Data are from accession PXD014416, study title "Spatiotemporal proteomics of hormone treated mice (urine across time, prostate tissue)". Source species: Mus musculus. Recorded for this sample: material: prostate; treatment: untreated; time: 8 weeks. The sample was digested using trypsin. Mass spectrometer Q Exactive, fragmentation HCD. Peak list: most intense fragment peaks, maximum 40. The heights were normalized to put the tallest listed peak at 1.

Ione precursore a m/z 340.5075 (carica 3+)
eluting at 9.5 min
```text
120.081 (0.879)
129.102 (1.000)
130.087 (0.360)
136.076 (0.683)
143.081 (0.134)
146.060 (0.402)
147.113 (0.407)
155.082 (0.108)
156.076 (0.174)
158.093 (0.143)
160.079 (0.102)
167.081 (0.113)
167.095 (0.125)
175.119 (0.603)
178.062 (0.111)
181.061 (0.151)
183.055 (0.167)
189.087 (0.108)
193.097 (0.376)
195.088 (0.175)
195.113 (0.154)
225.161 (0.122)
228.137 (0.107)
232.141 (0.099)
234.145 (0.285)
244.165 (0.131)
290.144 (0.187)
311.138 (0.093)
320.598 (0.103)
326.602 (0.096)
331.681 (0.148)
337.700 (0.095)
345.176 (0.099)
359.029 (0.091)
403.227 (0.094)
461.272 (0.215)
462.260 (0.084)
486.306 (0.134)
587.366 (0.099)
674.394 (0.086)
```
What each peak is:
* 147.113 = y1
* 587.366 = y5
* 674.394 = y6
* 337.700 = y6++
* 129.102 = y1-H2O
* 130.087 = y1-NH3
Top candidate: EDTSGNLRK (0.90)
Bond coverage: 3 of 8; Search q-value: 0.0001; From protein: Annexin A13 (Anxa13, Q99JG3); Location: 143-151; Organism: Mus musculus; Measured neutral mass: 1018.501 Da; Residues the ladder does not order: E1-T3, G5-R8